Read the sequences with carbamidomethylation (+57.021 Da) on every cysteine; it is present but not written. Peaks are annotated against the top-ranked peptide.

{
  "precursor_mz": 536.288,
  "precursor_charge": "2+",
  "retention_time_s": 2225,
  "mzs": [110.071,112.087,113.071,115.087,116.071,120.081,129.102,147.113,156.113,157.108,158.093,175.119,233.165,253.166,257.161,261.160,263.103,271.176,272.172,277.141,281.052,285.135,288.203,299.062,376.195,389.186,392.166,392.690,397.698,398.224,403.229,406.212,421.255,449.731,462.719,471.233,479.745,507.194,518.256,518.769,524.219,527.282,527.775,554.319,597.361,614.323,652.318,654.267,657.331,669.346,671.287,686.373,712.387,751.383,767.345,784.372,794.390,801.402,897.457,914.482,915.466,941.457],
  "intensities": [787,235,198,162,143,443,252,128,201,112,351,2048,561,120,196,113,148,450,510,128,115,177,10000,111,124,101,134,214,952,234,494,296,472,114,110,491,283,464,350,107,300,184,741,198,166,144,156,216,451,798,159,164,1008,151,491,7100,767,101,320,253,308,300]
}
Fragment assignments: y1 at 175.119, y2 at 288.203, y3 at 403.229, y4 at 518.256, y6++ at 406.212, y7++ at 479.745, b2 at 261.160, b4 at 554.319, b5 at 669.346, b6 at 784.372, b6++ at 392.690, b7 at 897.457, y1-H2O at 157.108, y1-NH3 at 158.093, y2-NH3 at 271.176, y5-NH3 at 657.331, y6-NH3 at 794.390, y6-NH3++ at 397.698, y7-NH3 at 941.457, y7-NH3++ at 471.233, b5-NH3 at 652.318, b6-NH3 at 767.345, a2 at 233.165, prec-H2O++ at 527.282, prec-NH3++ at 527.775, int(FH) at 285.135, int(HRDD) at 524.219, immonium H at 110.071, immonium R-NH3 at 112.087, immonium F at 120.081
First choice: IFHRDDLR 0.99
Mods: none | Cleavages seen: 6 of 7 | Taxon: Dehalobacter restrictus

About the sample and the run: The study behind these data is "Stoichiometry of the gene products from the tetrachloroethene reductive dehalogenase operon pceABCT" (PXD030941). The sample is from Dehalobacter restrictus. Protease used: trypsin. These are HCD spectra acquired on Orbitrap Exploris 480.